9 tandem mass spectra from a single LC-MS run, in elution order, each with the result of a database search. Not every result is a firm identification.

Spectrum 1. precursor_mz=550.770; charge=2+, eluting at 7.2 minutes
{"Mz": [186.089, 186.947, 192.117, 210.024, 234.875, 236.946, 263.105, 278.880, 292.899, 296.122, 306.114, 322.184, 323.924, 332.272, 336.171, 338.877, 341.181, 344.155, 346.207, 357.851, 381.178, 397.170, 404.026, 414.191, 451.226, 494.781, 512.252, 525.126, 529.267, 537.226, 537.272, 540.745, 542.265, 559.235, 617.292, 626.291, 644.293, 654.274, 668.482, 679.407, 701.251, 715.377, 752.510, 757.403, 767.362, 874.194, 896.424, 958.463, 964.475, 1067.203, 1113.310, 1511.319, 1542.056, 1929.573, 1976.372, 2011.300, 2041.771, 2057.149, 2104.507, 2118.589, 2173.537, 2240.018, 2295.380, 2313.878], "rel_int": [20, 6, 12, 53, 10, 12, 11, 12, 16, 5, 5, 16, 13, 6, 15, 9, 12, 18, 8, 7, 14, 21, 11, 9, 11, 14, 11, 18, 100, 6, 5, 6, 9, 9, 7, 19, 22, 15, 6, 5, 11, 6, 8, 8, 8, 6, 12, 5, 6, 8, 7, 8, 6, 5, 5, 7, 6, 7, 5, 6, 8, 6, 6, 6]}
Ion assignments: 529.267 -> y4, 644.293 -> y5 +D, 344.155 -> b4, 512.252 -> y4-NH3, 626.291 -> y5-H2O, 542.265 -> parent-NH3++
Putative peptide: SAANLDPQER, fair

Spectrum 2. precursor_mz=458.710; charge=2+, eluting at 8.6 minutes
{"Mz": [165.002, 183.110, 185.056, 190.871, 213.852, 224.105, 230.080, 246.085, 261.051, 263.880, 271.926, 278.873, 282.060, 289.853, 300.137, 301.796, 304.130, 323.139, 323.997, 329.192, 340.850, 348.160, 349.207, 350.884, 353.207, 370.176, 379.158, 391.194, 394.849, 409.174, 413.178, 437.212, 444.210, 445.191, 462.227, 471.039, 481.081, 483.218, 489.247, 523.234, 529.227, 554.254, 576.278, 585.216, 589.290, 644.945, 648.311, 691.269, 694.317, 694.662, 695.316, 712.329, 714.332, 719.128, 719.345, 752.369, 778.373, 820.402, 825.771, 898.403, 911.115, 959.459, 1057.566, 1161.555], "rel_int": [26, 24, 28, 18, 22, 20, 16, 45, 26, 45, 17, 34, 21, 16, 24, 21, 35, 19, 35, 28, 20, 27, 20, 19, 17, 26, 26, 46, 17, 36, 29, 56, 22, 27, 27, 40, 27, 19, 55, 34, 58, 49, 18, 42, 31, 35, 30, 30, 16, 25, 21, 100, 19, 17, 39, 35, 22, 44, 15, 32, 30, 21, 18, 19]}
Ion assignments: 391.194 -> y3 +ESR, 554.254 -> y4 +Y, 712.329 -> y6 +GT, 694.317 -> y6-H2O, 348.160 -> y6-NH3++
Putative peptide: GFGTYESR, fair

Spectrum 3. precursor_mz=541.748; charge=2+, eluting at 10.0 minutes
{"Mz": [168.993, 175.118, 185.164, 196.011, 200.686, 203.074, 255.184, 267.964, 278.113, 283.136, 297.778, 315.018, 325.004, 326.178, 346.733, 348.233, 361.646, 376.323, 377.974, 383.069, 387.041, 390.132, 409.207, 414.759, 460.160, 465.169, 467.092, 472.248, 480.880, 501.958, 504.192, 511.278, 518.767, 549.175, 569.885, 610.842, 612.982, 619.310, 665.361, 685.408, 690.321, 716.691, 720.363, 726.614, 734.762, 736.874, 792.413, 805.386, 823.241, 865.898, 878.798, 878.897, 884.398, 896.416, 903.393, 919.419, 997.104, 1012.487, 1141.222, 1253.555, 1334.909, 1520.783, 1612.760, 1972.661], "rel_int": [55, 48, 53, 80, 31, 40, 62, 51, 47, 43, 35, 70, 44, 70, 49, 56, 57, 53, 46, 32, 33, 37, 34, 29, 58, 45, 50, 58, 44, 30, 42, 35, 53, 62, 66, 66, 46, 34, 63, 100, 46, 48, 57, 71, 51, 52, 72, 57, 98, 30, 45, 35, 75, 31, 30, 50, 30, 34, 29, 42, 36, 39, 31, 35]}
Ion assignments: 175.118 -> y1 +R, 472.248 -> y4 +EAP, 619.310 -> y5 +F, 805.386 -> y7 +GE, 919.419 -> y8 +N, 278.113 -> b2 +YN, 326.178 -> y3-NH3
Putative peptide: YNGEFEAPR, fair

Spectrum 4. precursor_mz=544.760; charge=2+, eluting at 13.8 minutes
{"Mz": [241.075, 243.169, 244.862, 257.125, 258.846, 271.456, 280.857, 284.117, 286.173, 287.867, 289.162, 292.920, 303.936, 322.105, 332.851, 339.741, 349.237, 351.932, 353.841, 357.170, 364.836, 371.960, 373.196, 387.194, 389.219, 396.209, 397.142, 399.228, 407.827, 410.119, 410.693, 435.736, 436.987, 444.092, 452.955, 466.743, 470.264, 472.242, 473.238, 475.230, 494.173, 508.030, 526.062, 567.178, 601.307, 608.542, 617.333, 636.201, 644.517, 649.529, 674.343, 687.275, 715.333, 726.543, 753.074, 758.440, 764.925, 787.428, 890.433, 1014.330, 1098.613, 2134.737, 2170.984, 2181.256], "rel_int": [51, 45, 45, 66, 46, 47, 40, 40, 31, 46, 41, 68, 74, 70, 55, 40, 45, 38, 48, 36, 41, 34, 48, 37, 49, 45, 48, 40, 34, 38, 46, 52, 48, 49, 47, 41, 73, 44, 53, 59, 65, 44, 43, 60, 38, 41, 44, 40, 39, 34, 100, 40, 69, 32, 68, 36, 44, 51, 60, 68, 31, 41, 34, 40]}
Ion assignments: no assignments
Putative peptide: no peptide assigned

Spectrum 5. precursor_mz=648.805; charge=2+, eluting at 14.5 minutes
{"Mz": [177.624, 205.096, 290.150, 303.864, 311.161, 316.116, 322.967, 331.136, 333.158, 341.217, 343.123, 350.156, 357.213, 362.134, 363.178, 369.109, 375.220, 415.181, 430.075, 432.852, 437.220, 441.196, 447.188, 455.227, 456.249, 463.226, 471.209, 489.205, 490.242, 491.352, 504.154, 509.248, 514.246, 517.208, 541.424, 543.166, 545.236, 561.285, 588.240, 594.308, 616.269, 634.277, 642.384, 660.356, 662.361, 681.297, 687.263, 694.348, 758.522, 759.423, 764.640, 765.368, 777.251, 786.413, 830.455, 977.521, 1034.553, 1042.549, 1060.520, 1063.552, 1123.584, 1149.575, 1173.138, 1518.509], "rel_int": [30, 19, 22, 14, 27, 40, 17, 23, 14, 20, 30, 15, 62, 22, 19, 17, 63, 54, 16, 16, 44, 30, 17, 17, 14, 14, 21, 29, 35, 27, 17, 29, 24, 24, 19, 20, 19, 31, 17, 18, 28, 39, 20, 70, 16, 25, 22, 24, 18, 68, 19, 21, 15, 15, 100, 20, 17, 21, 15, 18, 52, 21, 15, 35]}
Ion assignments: 290.150 -> y2 +DR, 660.356 -> y6, 205.096 -> b2 +FG
Putative peptide: FGTDTDTAVVDR, speculative
Further peaks fit a co-eluting peptide: SGDGFAVVADEVK (2+, m/z 647.32): 561.285 -> y5, 759.423 -> y7, 1034.553 -> y10, 1149.575 -> y11

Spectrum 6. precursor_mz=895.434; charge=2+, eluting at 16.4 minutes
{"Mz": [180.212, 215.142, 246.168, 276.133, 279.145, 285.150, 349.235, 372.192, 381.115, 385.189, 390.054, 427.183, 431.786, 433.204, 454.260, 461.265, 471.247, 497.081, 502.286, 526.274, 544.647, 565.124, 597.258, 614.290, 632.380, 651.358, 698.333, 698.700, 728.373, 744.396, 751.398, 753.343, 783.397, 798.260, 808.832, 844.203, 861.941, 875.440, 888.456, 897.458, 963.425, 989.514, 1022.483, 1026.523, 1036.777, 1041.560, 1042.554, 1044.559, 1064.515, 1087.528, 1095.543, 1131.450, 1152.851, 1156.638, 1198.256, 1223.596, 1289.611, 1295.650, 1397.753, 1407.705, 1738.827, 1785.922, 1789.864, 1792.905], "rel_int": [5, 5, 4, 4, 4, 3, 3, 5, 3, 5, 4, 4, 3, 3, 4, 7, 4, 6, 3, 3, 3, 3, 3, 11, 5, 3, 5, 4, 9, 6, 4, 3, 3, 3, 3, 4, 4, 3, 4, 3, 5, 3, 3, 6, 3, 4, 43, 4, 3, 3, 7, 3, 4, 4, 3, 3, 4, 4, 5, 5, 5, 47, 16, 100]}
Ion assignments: 963.425 -> y9, 728.373 -> b7, 897.458 -> b9-NH3, 1789.864 -> parent
Putative peptide: AVGQVWSVSVDSDDVAR, tentative

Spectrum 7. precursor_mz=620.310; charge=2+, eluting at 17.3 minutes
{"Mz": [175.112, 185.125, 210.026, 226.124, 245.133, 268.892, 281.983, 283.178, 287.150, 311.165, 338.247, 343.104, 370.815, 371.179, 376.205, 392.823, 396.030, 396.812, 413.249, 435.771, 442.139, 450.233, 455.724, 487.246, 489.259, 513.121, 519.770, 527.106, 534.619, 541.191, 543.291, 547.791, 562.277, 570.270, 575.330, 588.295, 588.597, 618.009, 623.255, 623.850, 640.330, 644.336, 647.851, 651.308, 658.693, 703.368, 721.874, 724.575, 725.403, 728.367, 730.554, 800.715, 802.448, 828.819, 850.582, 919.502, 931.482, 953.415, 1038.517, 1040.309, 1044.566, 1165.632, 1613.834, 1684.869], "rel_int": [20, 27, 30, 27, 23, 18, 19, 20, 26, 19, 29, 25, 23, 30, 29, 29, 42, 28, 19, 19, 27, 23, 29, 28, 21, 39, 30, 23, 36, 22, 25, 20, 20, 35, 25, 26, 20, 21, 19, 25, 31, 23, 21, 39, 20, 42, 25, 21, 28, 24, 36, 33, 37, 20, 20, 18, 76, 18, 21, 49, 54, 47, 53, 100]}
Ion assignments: no assignments
Putative peptide: unidentified

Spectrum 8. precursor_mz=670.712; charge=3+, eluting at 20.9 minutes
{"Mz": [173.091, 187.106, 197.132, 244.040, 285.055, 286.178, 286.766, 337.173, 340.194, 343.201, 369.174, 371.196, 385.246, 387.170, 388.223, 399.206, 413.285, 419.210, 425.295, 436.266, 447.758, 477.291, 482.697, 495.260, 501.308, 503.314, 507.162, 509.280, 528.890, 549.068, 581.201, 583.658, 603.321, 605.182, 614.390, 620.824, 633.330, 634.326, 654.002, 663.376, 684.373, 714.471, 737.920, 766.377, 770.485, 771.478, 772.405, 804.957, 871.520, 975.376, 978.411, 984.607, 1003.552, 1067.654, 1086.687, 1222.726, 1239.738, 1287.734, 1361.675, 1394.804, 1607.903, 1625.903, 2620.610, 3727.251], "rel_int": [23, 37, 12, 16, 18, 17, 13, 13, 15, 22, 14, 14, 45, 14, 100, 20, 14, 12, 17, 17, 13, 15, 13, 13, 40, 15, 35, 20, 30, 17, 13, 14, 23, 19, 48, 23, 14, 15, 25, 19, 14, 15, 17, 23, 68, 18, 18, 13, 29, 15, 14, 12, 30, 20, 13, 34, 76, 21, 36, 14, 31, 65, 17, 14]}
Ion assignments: 388.223 -> y4, 501.308 -> y5 +L, 614.390 -> y6 +I, 770.485 -> y8 +GV, 871.520 -> y9 +T, 436.266 -> y9++, 984.607 -> y10 +I, 1239.738 -> y13 +PGT, 1625.903 -> y17, 187.106 -> b2 +SV, 286.178 -> b3 +V, 385.246 -> b4 +V, 371.196 -> y4-NH3, 1067.654 -> y11-H2O, 1222.726 -> y13-NH3, 1607.903 -> y17-H2O, 804.957 -> y17-NH3++
Putative peptide: SVVVPAAM[+15.9949]PGTITGVILGVGR, firm
PTMs: oxidation on M8
Intensity explained: 44%

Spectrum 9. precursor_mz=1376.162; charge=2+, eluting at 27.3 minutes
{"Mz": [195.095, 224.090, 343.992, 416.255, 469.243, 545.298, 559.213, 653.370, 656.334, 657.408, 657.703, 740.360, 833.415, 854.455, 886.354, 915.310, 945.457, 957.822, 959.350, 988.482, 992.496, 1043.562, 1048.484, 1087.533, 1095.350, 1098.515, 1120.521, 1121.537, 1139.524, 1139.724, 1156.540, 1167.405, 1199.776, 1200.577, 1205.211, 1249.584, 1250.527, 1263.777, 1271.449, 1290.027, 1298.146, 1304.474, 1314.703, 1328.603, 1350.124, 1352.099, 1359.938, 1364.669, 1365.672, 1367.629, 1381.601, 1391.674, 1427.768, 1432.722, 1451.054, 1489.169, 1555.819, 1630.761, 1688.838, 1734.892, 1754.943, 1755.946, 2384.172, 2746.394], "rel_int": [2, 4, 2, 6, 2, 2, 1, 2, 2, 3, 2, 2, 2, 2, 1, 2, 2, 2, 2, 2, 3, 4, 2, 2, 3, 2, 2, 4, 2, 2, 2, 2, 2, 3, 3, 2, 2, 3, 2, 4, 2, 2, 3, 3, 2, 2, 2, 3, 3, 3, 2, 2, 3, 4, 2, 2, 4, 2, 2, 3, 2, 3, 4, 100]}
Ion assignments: 545.298 -> y5, 1048.484 -> y10, 1365.672 -> y13 +FVA, 1200.577 -> b13, 988.482 -> y19-H2O++, 740.360 -> b9-H2O, 1367.629 -> parent-NH3++
Putative peptide: ATVGDAATALDDVVSFVADTDTAAGEIR, tentative

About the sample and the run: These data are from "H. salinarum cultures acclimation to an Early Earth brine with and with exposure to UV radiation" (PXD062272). Sample species: Halobacterium salinarum NRC-1. Sample conditions: strain: NRC-1; material: cell envelope extract; extract: cell envelope proteins, tryptic digest. The proteins were cleaved with trypsin. Acquisition instrument: maXis.